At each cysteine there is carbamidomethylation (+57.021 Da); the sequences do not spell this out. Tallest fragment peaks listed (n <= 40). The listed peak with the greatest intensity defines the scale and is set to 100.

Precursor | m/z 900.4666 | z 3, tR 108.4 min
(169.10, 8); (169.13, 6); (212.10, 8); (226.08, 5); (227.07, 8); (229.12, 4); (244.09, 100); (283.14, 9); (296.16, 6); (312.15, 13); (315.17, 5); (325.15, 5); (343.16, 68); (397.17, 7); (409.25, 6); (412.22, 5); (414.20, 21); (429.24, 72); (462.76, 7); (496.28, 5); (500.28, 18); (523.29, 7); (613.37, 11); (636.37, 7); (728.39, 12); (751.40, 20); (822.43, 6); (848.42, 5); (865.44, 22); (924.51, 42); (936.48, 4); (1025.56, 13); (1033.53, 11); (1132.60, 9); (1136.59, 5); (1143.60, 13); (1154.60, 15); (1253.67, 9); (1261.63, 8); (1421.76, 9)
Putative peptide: DQVAPPTINLDNPAVETPVDLAPNAK [very high]
PTMs: none
Matched intensity: 86%
Bonds covered: 14 of 25
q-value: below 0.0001
Taxon: Ruegeria pomeroyi
What each peak is: 169.10 [AP internal]; 212.10 [NP internal]; 226.08 [b2-H2O]; 227.07 [b2-NH3]; 229.12 [LD internal]; 244.09 [b2]; 283.14 [NPA internal]; 296.16 [PPT internal]; 312.15 [PVD internal]; 315.17 [a3]; 325.15 [b3-H2O]; 343.16 [b3]; 409.25 [PPTI internal]; 412.22 [y4-NH3]; 414.20 [b4]; 429.24 [y4]; 462.76 [y9++]; 496.28 [PVDLA internal]; 500.28 [y5]; 523.29 [PPTIN internal]; 613.37 [y6]; 636.37 [PPTINL internal]; 728.39 [y7]; 822.43 [b8]; 924.51 [y9]; 936.48 [b9]; 1025.56 [y10]; 1136.59 [y11-H2O]; 1143.60 [y22++]; 1154.60 [y11]; 1253.67 [y12]; 1421.76 [y14]

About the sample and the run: The study's record names Alteromonas macleodii and Ruegeria pomeroyi DSS-3. The digest was prepared with trypsin. Spectra were acquired on Orbitrap Fusion.